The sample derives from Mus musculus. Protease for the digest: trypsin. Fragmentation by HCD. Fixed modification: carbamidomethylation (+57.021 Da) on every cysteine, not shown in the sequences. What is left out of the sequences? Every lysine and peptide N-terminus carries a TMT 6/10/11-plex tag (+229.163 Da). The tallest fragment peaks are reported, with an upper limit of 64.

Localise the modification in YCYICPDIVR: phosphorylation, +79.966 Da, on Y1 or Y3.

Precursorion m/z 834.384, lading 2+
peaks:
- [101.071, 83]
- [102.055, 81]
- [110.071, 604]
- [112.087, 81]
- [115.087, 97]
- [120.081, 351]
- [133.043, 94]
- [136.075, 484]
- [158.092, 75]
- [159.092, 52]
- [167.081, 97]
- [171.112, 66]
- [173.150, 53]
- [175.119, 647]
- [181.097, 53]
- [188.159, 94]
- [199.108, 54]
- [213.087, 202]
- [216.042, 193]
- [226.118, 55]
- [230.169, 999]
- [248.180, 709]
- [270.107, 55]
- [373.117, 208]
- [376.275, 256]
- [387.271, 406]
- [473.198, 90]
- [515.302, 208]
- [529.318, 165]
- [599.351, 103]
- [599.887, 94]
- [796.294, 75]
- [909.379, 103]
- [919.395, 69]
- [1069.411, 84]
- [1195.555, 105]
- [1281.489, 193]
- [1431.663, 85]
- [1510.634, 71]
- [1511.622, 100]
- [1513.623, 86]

When tested against b1 at 473.198 and y9 at 1195.555, the placement at Y1 holds and the placement at Y3 does not. The modification lies on Y1, hence Y[+79.9663]CYICPDIVR.

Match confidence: probable, 85%
Runners-up: YCY[+79.9663]ICPDIVR [unlikely, 15%]
Peak annotations, assuming the first:
- cleaved tag, 230.17
- y1, 175.12
- imm. Y, 136.08
- y3, 387.27
- int. CPD, 373.12
- imm. Y(ph), 216.04
- b7, 1281.49
- y9, 1195.56
- b4, 909.38
- y5, 599.35
- imm. C(cam), 133.04
- b1, 473.20
- b5, 1069.41
- imm. R-NH3, 112.09
- b3, 796.29
- y1-NH3, 158.09